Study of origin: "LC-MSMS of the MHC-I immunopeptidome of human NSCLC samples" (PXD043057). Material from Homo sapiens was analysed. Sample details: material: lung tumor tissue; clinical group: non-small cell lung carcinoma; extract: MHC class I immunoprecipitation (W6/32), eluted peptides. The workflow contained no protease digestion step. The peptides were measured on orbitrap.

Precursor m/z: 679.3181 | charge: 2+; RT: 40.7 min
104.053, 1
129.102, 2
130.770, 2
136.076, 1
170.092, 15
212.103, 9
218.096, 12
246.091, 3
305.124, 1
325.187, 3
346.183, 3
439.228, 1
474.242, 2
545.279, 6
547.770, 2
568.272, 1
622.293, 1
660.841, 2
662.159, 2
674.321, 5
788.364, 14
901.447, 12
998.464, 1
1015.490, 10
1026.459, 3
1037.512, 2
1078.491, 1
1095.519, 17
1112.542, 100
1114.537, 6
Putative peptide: NMPNLNEEQRN-(amid) (high)
Elemental formula: C53H88N20O20S
Mass error: +0.9 ppm
Protein match: Immunoglobulin G-binding protein A (spa, P38507)
Protein's organism: Staphylococcus aureus
Neutral mass: 1356.622 Da
Order taken from the database: E8-N11
Matched peaks:
545.279 → y(4)+
674.321 → y(5)+
788.364 → y(6)+
901.447 → y(7)+
1015.490 → y(8)+
1112.542 → y(9)+
622.293 → y(10)++
246.091 → b(2)+
998.464 → y(8)-NH3+
1095.519 → y(9)-NH3+
547.770 → y(9)-H2O++
218.096 → a(2)+
212.103 → int(PN)
325.187 → int(PNL)
439.228 → int(PNLN)
568.272 → int(PNLNE)
104.053 → Imm-M